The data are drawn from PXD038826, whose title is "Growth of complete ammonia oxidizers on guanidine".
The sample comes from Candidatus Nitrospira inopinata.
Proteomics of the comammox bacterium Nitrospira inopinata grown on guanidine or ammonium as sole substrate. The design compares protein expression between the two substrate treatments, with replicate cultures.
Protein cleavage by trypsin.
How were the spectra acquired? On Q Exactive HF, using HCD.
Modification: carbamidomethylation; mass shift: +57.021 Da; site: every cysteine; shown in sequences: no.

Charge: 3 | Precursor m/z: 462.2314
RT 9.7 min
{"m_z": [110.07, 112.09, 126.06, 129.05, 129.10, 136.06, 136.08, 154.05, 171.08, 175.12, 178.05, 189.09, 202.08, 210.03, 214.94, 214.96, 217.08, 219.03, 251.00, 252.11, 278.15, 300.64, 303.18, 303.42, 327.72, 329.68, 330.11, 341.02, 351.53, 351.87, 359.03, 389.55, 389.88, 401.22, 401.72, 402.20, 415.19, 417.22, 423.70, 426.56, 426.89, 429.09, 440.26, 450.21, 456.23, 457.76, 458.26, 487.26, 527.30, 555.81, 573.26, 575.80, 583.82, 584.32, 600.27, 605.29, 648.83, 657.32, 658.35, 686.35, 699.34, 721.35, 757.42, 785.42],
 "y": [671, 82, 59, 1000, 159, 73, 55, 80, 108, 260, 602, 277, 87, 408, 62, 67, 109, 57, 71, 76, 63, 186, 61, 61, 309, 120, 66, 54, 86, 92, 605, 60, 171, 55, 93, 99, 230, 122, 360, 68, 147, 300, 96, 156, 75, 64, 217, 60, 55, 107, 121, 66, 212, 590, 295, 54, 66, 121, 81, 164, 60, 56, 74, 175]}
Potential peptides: {"ASEREIVHCQR": 0.99}
Elemental formula: C55H93N21O19S
Precursor mass error: +3.3 ppm
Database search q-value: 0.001
Protein: RNA polymerase sigma factor SigA (rpoD, A0A0S4KPI9)
Position in protein: 273-283
Protein's organism: Candidatus Nitrospira
Neutral mass: 1383.672 Da
Order taken from the database: S2-E5, H8-C9
Peak labels: 175.12 is y1, 303.18 is y2, 600.27 is y4, 300.64 is y4++, 699.34 is y5, 657.32 is y10++, 573.26 is b5, 686.35 is b6, 785.42 is b7, 605.29 is y9-NH3++, 658.35 is a6, 757.42 is a7, 456.23 is precursor-H2O+++, 110.07 is Imm-H, 112.09 is Imm-R-NH3